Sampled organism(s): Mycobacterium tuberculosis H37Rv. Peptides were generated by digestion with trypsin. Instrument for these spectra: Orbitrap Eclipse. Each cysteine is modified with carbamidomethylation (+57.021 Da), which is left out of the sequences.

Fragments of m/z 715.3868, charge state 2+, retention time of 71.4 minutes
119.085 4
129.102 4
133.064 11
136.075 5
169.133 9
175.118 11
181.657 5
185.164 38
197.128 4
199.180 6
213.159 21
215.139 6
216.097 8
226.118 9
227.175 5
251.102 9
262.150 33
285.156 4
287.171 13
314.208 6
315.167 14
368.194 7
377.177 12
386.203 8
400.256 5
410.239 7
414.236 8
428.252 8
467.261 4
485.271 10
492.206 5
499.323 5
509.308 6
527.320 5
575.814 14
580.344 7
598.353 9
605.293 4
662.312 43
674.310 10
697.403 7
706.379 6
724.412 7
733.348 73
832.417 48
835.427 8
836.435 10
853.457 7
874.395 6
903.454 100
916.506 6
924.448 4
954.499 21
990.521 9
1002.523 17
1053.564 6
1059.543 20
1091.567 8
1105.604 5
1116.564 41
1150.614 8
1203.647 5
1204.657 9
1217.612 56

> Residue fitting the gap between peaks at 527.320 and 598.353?
Observed 71.033, residue mass 71.037, matched to alanine (A).

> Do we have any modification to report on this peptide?
None.

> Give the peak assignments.
903.454 y9+ | 733.348 y7+ | 1217.612 y13+ | 832.417 y8+ | 662.312 y6+ | 1116.564 y12+ | 185.164 a2+ | 262.150 y2+ | 213.159 b2+ | 1059.543 y11+ | 1002.523 y10+ | 315.167 internal TGGV | 377.177 y3+ | 175.118 y1+ | 598.353 b7+ | 1150.614 b13-H2O+ | 428.252 b5+ | 216.097 internal TGG | 410.239 b5-H2O+ | 580.344 b7-H2O+ | 509.308 b6-H2O+ | 215.139 internal LT | 314.208 b3+ | 706.379 precursor-H2O++ | 492.206 y4+ | 499.323 a6+ | 400.256 a5+ | 527.320 b6+ | 605.293 y5+ | 197.128 internal LT-H2O | 285.156 internal GGVA

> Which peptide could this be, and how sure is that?
VLTGGVAVAGLDDSR
ID confidence: confident
Other possibilities: none close

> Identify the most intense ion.
The signal at m/z 903.454 is annotated y9+: the last 9 residues (AVAGLDDSR), charge 1+.